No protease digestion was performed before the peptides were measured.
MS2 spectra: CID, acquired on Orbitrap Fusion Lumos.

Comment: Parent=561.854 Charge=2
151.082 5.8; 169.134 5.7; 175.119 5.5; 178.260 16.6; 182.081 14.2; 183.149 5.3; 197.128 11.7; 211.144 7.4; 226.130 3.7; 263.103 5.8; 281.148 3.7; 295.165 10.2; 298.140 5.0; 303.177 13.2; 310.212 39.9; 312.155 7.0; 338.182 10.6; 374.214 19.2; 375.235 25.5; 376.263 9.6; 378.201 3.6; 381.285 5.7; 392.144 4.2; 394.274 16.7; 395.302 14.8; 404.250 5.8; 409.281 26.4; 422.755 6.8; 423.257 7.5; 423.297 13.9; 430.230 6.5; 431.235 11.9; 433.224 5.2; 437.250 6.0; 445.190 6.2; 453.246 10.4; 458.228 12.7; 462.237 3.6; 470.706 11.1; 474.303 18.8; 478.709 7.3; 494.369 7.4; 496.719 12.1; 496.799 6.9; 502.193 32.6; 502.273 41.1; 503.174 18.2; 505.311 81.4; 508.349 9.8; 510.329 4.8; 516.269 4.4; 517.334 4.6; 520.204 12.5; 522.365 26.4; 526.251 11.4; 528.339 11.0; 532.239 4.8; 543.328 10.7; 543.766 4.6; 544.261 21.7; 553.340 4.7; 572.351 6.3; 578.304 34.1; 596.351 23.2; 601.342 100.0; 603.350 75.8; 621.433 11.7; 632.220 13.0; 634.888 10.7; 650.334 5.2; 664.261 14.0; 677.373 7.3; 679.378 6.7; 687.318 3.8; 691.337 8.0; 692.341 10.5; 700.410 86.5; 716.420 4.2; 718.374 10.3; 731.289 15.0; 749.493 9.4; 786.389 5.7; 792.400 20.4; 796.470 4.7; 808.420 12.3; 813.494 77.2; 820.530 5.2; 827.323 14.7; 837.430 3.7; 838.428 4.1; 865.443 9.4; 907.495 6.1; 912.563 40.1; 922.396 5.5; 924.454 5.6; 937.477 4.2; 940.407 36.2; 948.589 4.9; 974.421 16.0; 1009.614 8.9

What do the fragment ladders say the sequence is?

The precursor ion at m/z 561.854 carries charge 2+, so its neutral mass is 1121.693 Da.

The y series goes from the C-terminus, and its starting value is water plus a proton (19.018):
y1 175.119: +156.101 = R
y2 303.177: +128.058 = Q
y3 374.214: +71.037 = A
y4 502.273: +128.059 = Q
y5 601.342: +99.069 = V
y6 700.410: +99.068 = V
y7 813.494: +113.084 = L/I
y8 912.563: +99.069 = V
y9 1009.614: +97.051 = P
What is left from the last y ion to MH+: 113.09 = L/I

b ladder as read from the N-terminus, with a proton (1.007) as the base:
b2 211.144: +210.137 = a gap that could be L/I + P
b3 310.212: +99.068 = V
b4 423.297: +113.085 = L/I
b5 522.365: +99.068 = V
b6 621.433: +99.068 = V
b7 749.493: +128.060 = Q
b8 820.530: +71.037 = A
b9 948.589: +128.059 = Q
Going from the last b ion to the whole peptide (MH+ minus water): 156.10 = R

Spectrum assigned to IPVLVVQAQR (calc. 1121.692 Da). Telling L from I takes more than these masses.

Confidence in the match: 0.99
Assigned peaks:
175.12: y1 +R
303.18: y2 +Q
374.21: y3 +A
502.27: y4 +Q
601.34: y5 +V
700.41: y6 +V
813.49: y7 +L
912.56: y8 +V
1009.61: y9 +P
505.31: y9 2+
211.14: b2 +IP
310.21: b3 +V
423.30: b4 +L
522.37: b5 +V
621.43: b6 +V
749.49: b7 +Q
820.53: b8 +A
948.59: b9 +Q
796.47: y7-NH3
496.80: y9-NH3 2+
183.15: a2
395.30: a4
494.37: a5
553.34: prec-NH3 2+
169.13: int. PV-CO
197.13: int. PV
409.28: int. PVLV
508.35: int. PVLVV
Likely co-fragmented peptide: EEFDEVSRI (2+), giving y3 375.24, y4 474.30, y5 603.35, y6 718.37, y7 865.44